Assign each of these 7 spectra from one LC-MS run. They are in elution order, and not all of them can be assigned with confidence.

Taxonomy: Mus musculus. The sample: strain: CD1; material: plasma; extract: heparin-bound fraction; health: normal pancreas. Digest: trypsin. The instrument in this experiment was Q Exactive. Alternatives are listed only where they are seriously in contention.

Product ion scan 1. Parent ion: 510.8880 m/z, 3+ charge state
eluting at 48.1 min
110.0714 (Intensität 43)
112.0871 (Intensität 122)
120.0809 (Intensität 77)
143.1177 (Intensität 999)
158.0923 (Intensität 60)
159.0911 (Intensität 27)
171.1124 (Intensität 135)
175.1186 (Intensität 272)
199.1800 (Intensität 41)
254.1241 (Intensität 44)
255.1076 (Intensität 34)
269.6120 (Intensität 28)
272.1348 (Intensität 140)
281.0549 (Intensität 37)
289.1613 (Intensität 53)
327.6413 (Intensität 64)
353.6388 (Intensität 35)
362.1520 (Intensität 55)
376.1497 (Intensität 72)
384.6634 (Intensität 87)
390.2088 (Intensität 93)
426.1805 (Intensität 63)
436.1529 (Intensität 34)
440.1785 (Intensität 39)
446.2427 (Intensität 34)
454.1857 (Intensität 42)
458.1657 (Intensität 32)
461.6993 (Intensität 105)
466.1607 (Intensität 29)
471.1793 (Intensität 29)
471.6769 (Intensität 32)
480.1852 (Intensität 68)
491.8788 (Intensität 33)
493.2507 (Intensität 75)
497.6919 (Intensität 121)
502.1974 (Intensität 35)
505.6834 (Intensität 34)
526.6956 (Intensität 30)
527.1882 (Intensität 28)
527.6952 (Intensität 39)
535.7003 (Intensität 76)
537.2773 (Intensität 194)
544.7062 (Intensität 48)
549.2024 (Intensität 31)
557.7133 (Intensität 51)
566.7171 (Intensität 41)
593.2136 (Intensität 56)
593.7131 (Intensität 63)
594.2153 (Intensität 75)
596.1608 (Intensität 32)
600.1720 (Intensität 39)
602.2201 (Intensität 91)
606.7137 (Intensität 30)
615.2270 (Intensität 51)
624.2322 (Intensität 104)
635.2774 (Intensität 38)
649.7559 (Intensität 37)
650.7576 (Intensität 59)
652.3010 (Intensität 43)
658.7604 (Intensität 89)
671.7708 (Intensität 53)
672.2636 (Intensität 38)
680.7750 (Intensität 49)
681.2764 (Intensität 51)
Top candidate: GLIDEANQDFTNR plus a calcium ion in place of two protons (+37.947 Da), site not determined
Posterior probability: 90%
Peak assignments:
110.0714 (Intensität 43) (unknown)
112.0871 (Intensität 122) (immonium R-NH3)
120.0809 (Intensität 77) (immonium F)
143.1177 (Intensität 999) (a2)
158.0923 (Intensität 60) (y1-NH3)
159.0911 (Intensität 27) (unknown)
171.1124 (Intensität 135) (b2)
175.1186 (Intensität 272) (y1)
199.1800 (Intensität 41) (unknown)
254.1241 (Intensität 44) (unknown)
255.1076 (Intensität 34) (unknown)
269.6120 (Intensität 28) (unknown)
272.1348 (Intensität 140) (y2-NH3)
281.0549 (Intensität 37) (unknown)
289.1613 (Intensität 53) (y2)
327.6413 (Intensität 64) (unknown)
353.6388 (Intensität 35) (unknown)
362.1520 (Intensität 55) (unknown)
376.1497 (Intensität 72) (unknown)
384.6634 (Intensität 87) (unknown)
390.2088 (Intensität 93) (y3)
426.1805 (Intensität 63) (unknown)
436.1529 (Intensität 34) (unknown)
440.1785 (Intensität 39) (unknown)
446.2427 (Intensität 34) (unknown)
454.1857 (Intensität 42) (y11³⁺)
458.1657 (Intensität 32) (unknown)
461.6993 (Intensität 105) (unknown)
466.1607 (Intensität 29) (unknown)
471.1793 (Intensität 29) (unknown)
471.6769 (Intensität 32) (unknown)
480.1852 (Intensität 68) (unknown)
491.8788 (Intensität 33) (y12³⁺)
493.2507 (Intensität 75) (unknown)
497.6919 (Intensität 121) (unknown)
502.1974 (Intensität 35) (unknown)
505.6834 (Intensität 34) (unknown)
526.6956 (Intensität 30) (unknown)
527.1882 (Intensität 28) (unknown)
527.6952 (Intensität 39) (unknown)
535.7003 (Intensität 76) (unknown)
537.2773 (Intensität 194) (y4)
544.7062 (Intensität 48) (unknown)
549.2024 (Intensität 31) (unknown)
557.7133 (Intensität 51) (y9-H2O²⁺)
566.7171 (Intensität 41) (y9²⁺)
593.2136 (Intensität 56) (unknown)
593.7131 (Intensität 63) (unknown)
594.2153 (Intensität 75) (unknown)
596.1608 (Intensität 32) (unknown)
600.1720 (Intensität 39) (unknown)
602.2201 (Intensität 91) (unknown)
606.7137 (Intensität 30) (unknown)
615.2270 (Intensität 51) (y10-H2O²⁺)
624.2322 (Intensität 104) (y10²⁺)
635.2774 (Intensität 38) (y5-NH3)
649.7559 (Intensität 37) (unknown)
650.7576 (Intensität 59) (unknown)
652.3010 (Intensität 43) (y5)
658.7604 (Intensität 89) (unknown)
671.7708 (Intensität 53) (y11-H2O²⁺)
672.2636 (Intensität 38) (y11-NH3²⁺)
680.7750 (Intensität 49) (y11²⁺)
681.2764 (Intensität 51) (y11²⁺ M+1)

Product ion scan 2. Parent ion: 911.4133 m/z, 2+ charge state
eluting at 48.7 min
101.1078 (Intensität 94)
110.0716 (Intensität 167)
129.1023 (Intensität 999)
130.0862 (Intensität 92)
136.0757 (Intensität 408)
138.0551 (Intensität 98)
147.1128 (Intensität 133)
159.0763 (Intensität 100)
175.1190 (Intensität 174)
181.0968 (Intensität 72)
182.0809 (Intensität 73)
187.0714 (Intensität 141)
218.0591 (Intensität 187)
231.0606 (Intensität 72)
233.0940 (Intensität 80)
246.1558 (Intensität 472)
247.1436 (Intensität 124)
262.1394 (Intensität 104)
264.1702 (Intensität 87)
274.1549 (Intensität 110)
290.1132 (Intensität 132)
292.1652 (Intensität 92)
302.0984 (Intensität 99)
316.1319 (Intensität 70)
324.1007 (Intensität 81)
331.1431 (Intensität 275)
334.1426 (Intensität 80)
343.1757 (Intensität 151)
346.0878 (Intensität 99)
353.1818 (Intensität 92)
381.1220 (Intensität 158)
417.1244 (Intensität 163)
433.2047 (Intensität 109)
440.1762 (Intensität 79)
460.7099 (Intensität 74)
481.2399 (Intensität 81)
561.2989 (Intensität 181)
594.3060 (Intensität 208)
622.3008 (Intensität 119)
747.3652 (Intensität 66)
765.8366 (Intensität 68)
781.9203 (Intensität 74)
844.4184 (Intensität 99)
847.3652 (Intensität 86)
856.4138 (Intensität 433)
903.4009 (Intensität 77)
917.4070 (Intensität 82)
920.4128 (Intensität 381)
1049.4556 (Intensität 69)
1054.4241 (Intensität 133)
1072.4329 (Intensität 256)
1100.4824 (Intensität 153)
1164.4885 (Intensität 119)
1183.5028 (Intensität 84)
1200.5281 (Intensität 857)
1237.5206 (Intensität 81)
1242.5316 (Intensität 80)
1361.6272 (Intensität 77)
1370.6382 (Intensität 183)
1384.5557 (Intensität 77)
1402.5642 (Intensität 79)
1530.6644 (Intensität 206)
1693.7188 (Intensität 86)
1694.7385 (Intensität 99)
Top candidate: KYC(+57.02)GLPGEYWLGNDK with a sodium ion in place of a proton (+21.982 Da) (unlocalised)
Posterior probability: 90%
Peak assignments:
101.1078 (Intensität 94) (a1)
110.0716 (Intensität 167) (unknown)
129.1023 (Intensität 999) (y1-H2O)
130.0862 (Intensität 92) (y1-NH3)
136.0757 (Intensität 408) (immonium Y)
138.0551 (Intensität 98) (unknown)
147.1128 (Intensität 133) (y1)
159.0763 (Intensität 100) (unknown)
175.1190 (Intensität 174) (unknown)
181.0968 (Intensität 72) (unknown)
182.0809 (Intensität 73) (unknown)
187.0714 (Intensität 141) (unknown)
218.0591 (Intensität 187) (unknown)
231.0606 (Intensität 72) (unknown)
233.0940 (Intensität 80) (unknown)
246.1558 (Intensität 472) (unknown)
247.1436 (Intensität 124) (unknown)
262.1394 (Intensität 104) (y2)
264.1702 (Intensität 87) (a2)
274.1549 (Intensität 110) (b2-H2O)
290.1132 (Intensität 132) (unknown)
292.1652 (Intensität 92) (b2)
302.0984 (Intensität 99) (unknown)
316.1319 (Intensität 70) (unknown)
324.1007 (Intensität 81) (unknown)
331.1431 (Intensität 275) (int C(+57.02)GL)
334.1426 (Intensität 80) (unknown)
343.1757 (Intensität 151) (unknown)
346.0878 (Intensität 99) (unknown)
353.1818 (Intensität 92) (unknown)
381.1220 (Intensität 158) (int YC(+57.02)G)
417.1244 (Intensität 163) (unknown)
433.2047 (Intensität 109) (y4)
440.1762 (Intensität 79) (unknown)
460.7099 (Intensität 74) (unknown)
481.2399 (Intensität 81) (unknown)
561.2989 (Intensität 181) (unknown)
594.3060 (Intensität 208) (a5)
622.3008 (Intensität 119) (b5)
747.3652 (Intensität 66) (unknown)
765.8366 (Intensität 68) (y13²⁺)
781.9203 (Intensität 74) (unknown)
844.4184 (Intensität 99) (unknown)
847.3652 (Intensität 86) (y14²⁺)
856.4138 (Intensität 433) (unknown)
903.4009 (Intensität 77) (unknown)
917.4070 (Intensität 82) (unknown)
920.4128 (Intensität 381) (unknown)
1049.4556 (Intensität 69) (unknown)
1054.4241 (Intensität 133) (unknown)
1072.4329 (Intensität 256) (unknown)
1100.4824 (Intensität 153) (unknown)
1164.4885 (Intensität 119) (unknown)
1183.5028 (Intensität 84) (y10-NH3)
1200.5281 (Intensität 857) (y10)
1237.5206 (Intensität 81) (unknown)
1242.5316 (Intensität 80) (unknown)
1361.6272 (Intensität 77) (unknown)
1370.6382 (Intensität 183) (y12)
1384.5557 (Intensität 77) (unknown)
1402.5642 (Intensität 79) (unknown)
1530.6644 (Intensität 206) (y13)
1693.7188 (Intensität 86) (y14)
1694.7385 (Intensität 99) (unknown)

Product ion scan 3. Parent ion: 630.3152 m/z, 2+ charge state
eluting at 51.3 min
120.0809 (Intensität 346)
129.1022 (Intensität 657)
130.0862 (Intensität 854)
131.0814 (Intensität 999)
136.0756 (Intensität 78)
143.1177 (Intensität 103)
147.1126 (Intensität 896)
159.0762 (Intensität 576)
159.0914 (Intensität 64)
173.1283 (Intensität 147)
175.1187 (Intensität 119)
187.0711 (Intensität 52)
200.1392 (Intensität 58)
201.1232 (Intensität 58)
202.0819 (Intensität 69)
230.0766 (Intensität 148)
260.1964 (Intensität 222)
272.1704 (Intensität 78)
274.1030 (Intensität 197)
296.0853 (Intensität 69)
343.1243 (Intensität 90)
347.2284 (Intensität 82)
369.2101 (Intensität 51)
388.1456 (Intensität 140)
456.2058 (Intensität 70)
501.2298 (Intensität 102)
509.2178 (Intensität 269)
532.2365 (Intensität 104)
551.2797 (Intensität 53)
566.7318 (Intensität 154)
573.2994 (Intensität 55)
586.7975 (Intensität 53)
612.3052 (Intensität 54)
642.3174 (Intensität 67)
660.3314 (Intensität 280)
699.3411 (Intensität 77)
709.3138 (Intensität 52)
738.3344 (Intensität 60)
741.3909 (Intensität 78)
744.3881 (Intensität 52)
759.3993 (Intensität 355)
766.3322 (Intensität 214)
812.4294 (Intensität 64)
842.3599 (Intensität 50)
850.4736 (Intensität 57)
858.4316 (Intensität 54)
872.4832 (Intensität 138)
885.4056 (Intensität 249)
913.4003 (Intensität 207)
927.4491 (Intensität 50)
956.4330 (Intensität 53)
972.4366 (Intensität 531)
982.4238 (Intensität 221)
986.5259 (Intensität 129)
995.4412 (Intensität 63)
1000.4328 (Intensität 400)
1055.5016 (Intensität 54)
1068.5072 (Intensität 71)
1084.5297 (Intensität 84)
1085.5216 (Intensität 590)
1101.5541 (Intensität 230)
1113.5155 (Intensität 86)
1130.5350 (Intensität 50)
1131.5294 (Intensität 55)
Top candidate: none found

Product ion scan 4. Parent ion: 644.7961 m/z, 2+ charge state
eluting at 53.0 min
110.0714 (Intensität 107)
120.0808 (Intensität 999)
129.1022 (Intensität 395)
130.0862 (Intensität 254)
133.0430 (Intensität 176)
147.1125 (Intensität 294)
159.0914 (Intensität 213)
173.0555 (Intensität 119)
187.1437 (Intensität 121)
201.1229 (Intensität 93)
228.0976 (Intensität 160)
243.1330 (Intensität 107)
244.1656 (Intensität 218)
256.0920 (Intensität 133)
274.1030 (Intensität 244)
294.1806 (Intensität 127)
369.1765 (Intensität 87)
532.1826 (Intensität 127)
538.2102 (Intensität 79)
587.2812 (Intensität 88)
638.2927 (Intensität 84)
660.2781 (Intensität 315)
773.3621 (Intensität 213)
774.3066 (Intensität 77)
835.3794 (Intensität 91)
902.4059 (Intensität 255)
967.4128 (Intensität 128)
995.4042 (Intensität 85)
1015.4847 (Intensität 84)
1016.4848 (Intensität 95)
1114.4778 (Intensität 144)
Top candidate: DGTIEIPSC(+57.02)FK with a sodium ion in place of a proton (+21.982 Da); the site is not settled
Posterior probability: 90%
Peak assignments:
110.0714 (Intensität 107) (unknown)
120.0808 (Intensität 999) (immonium F)
129.1022 (Intensität 395) (y1-H2O)
130.0862 (Intensität 254) (y1-NH3)
133.0430 (Intensität 176) (immonium C(cam))
147.1125 (Intensität 294) (y1)
159.0914 (Intensität 213) (unknown)
173.0555 (Intensität 119) (b2)
187.1437 (Intensität 121) (unknown)
201.1229 (Intensität 93) (unknown)
228.0976 (Intensität 160) (unknown)
243.1330 (Intensität 107) (unknown)
244.1656 (Intensität 218) (unknown)
256.0920 (Intensität 133) (b3-H2O)
274.1030 (Intensität 244) (b3)
294.1806 (Intensität 127) (y2)
369.1765 (Intensität 87) (b4-H2O)
532.1826 (Intensität 127) (unknown)
538.2102 (Intensität 79) (b5)
587.2812 (Intensität 88) (y10²⁺)
638.2927 (Intensität 84) (y5)
660.2781 (Intensität 315) (unknown)
773.3621 (Intensität 213) (unknown)
774.3066 (Intensität 77) (unknown)
835.3794 (Intensität 91) (b8)
902.4059 (Intensität 255) (y7)
967.4128 (Intensität 128) (a9)
995.4042 (Intensität 85) (b9)
1015.4847 (Intensität 84) (y8)
1016.4848 (Intensität 95) (y8 M+1)
1114.4778 (Intensität 144) (unknown)

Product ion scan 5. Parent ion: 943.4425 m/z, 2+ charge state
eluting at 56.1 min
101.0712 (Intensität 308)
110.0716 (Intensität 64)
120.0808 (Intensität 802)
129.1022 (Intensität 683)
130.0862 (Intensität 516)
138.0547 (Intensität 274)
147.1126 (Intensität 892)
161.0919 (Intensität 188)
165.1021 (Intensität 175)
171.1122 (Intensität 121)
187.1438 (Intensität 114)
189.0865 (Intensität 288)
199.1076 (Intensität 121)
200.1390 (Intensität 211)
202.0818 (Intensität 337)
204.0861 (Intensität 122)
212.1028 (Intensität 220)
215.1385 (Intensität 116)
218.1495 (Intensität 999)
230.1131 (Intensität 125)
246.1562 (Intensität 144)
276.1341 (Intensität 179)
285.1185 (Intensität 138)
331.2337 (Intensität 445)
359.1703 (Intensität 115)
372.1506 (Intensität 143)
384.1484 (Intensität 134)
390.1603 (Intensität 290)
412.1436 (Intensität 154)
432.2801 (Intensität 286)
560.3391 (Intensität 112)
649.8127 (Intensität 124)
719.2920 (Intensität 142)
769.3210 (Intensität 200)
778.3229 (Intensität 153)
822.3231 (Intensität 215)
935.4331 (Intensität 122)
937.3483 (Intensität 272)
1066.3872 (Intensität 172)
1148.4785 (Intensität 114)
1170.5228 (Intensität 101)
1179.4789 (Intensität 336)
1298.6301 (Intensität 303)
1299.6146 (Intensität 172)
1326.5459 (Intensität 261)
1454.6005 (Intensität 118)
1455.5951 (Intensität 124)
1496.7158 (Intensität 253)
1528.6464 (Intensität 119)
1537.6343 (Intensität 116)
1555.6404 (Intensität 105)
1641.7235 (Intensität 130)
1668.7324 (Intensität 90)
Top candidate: TSNSPTPDDELFQTLAK + a sodium ion in place of a proton (+21.982 Da) (site open)
Posterior probability: 90%
Peak assignments:
101.0712 (Intensität 308) (immonium Q)
110.0716 (Intensität 64) (unknown)
120.0808 (Intensität 802) (immonium F)
129.1022 (Intensität 683) (y1-H2O)
130.0862 (Intensität 516) (y1-NH3)
138.0547 (Intensität 274) (unknown)
147.1126 (Intensität 892) (y1)
161.0919 (Intensität 188) (a2)
165.1021 (Intensität 175) (unknown)
171.1122 (Intensität 121) (int PT-CO)
187.1438 (Intensität 114) (int TL-CO)
189.0865 (Intensität 288) (b2)
199.1076 (Intensität 121) (int PT)
200.1390 (Intensität 211) (y2-H2O)
202.0818 (Intensität 337) (int SN)
204.0861 (Intensität 122) (unknown)
212.1028 (Intensität 220) (int QT-H2O)
215.1385 (Intensität 116) (int TL)
218.1495 (Intensität 999) (y2)
230.1131 (Intensität 125) (int QT)
246.1562 (Intensität 144) (unknown)
276.1341 (Intensität 179) (int FQ)
285.1185 (Intensität 138) (b3-H2O)
331.2337 (Intensität 445) (y3)
359.1703 (Intensität 115) (unknown)
372.1506 (Intensität 143) (b4-H2O)
384.1484 (Intensität 134) (unknown)
390.1603 (Intensität 290) (b4)
412.1436 (Intensität 154) (unknown)
432.2801 (Intensität 286) (y4)
560.3391 (Intensität 112) (y5)
649.8127 (Intensität 124) (y11²⁺)
719.2920 (Intensität 142) (unknown)
769.3210 (Intensität 200) (unknown)
778.3229 (Intensität 153) (unknown)
822.3231 (Intensität 215) (b8)
935.4331 (Intensität 122) (unknown)
937.3483 (Intensität 272) (b9)
1066.3872 (Intensität 172) (b10)
1148.4785 (Intensität 114) (unknown)
1170.5228 (Intensität 101) (unknown)
1179.4789 (Intensität 336) (b11)
1298.6301 (Intensität 303) (y11)
1299.6146 (Intensität 172) (unknown)
1326.5459 (Intensität 261) (b12)
1454.6005 (Intensität 118) (b13)
1455.5951 (Intensität 124) (b13 M+1)
1496.7158 (Intensität 253) (y13)
1528.6464 (Intensität 119) (unknown)
1537.6343 (Intensität 116) (b14-H2O)
1555.6404 (Intensität 105) (b14)
1641.7235 (Intensität 130) (unknown)
1668.7324 (Intensität 90) (b15)

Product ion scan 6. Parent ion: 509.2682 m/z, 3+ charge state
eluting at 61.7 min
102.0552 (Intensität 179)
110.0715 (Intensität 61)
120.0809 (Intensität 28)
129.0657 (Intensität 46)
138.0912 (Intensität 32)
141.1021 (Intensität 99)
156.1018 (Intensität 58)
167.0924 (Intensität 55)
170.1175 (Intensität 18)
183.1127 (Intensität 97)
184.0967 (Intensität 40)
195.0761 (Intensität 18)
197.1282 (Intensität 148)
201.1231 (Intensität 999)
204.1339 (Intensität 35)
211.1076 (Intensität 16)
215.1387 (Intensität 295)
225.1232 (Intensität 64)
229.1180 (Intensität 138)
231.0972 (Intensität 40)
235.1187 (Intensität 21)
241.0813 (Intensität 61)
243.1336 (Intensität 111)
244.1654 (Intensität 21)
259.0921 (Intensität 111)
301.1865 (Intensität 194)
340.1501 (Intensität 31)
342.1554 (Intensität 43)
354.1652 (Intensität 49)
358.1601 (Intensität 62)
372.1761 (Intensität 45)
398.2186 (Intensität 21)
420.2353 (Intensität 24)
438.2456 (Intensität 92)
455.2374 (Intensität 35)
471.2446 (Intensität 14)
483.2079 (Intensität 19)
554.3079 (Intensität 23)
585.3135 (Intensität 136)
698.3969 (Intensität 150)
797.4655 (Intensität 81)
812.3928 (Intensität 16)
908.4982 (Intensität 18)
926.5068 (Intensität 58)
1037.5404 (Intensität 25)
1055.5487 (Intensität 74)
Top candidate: DLEIEEVLFHPK(+57.02)
Posterior probability: 55%
Other contenders: DLEIEEVLFH(+57.02)PK (15%)
Peak assignments for the leading candidate:
102.0552 (Intensität 179) (immonium E)
110.0715 (Intensität 61) (immonium H)
120.0809 (Intensität 28) (immonium F)
129.0657 (Intensität 46) (unknown)
138.0912 (Intensität 32) (unknown)
141.1021 (Intensität 99) (unknown)
156.1018 (Intensität 58) (unknown)
167.0924 (Intensität 55) (unknown)
170.1175 (Intensität 18) (unknown)
183.1127 (Intensität 97) (unknown)
184.0967 (Intensität 40) (unknown)
195.0761 (Intensität 18) (unknown)
197.1282 (Intensität 148) (unknown)
201.1231 (Intensität 999) (a2)
204.1339 (Intensität 35) (y1)
211.1076 (Intensität 16) (b2-H2O)
215.1387 (Intensität 295) (int LE-CO)
225.1232 (Intensität 64) (int LE-H2O)
229.1180 (Intensität 138) (b2)
231.0972 (Intensität 40) (int EE-CO)
235.1187 (Intensität 21) (int HP)
241.0813 (Intensität 61) (int EE-H2O)
243.1336 (Intensität 111) (int LE)
244.1654 (Intensität 21) (unknown)
259.0921 (Intensität 111) (int EE)
301.1865 (Intensität 194) (y2)
340.1501 (Intensität 31) (b3-H2O)
342.1554 (Intensität 43) (unknown)
354.1652 (Intensität 49) (int EIE-H2O)
358.1601 (Intensität 62) (b3)
372.1761 (Intensität 45) (int EIE)
398.2186 (Intensität 21) (int LFH)
420.2353 (Intensität 24) (y3-H2O)
438.2456 (Intensität 92) (y3)
455.2374 (Intensität 35) (unknown)
471.2446 (Intensität 14) (b4)
483.2079 (Intensität 19) (unknown)
554.3079 (Intensität 23) (unknown)
585.3135 (Intensität 136) (y4)
698.3969 (Intensität 150) (y5)
797.4655 (Intensität 81) (y6)
812.3928 (Intensität 16) (unknown)
908.4982 (Intensität 18) (y7-H2O)
926.5068 (Intensität 58) (y7)
1037.5404 (Intensität 25) (y8-H2O)
1055.5487 (Intensität 74) (y8)

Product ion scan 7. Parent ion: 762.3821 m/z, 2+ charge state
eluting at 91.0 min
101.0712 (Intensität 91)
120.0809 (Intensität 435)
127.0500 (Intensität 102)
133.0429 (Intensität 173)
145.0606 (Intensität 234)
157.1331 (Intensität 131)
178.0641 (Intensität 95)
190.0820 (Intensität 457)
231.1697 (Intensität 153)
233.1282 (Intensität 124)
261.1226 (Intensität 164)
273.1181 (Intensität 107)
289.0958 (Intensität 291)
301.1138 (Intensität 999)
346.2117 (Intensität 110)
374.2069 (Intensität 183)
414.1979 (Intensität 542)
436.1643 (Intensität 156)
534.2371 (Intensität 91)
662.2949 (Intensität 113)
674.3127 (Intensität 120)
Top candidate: (+57.02)-DQLPYIC(+57.02)QFAIV
Posterior probability: 40%
Peak assignments:
101.0712 (Intensität 91) (immonium Q)
120.0809 (Intensität 435) (immonium F)
127.0500 (Intensität 102) (unknown)
133.0429 (Intensität 173) (immonium C(cam))
145.0606 (Intensität 234) (a1)
157.1331 (Intensität 131) (unknown)
178.0641 (Intensität 95) (unknown)
190.0820 (Intensität 457) (unknown)
231.1697 (Intensität 153) (y2)
233.1282 (Intensität 124) (int PY-CO)
261.1226 (Intensität 164) (int PY)
273.1181 (Intensität 107) (a2)
289.0958 (Intensität 291) (int C(+57.02)Q)
301.1138 (Intensität 999) (b2)
346.2117 (Intensität 110) (unknown)
374.2069 (Intensität 183) (int LPY)
414.1979 (Intensität 542) (b3)
436.1643 (Intensität 156) (int C(+57.02)QF)
534.2371 (Intensität 91) (int PYIC(+57.02))
662.2949 (Intensität 113) (int PYIC(+57.02)Q)
674.3127 (Intensität 120) (b5)